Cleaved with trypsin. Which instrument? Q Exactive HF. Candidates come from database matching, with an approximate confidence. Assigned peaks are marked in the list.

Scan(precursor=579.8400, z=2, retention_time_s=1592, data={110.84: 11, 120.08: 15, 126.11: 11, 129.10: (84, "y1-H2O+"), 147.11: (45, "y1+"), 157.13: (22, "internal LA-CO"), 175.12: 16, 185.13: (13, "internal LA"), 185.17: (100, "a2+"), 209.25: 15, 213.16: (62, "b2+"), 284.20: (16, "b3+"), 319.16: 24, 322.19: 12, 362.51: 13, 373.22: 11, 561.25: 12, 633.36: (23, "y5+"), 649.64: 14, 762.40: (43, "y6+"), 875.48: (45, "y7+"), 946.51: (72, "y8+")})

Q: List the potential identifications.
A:
  VLAIETKQEK (confidence 99%)

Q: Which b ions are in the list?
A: b2 and b3.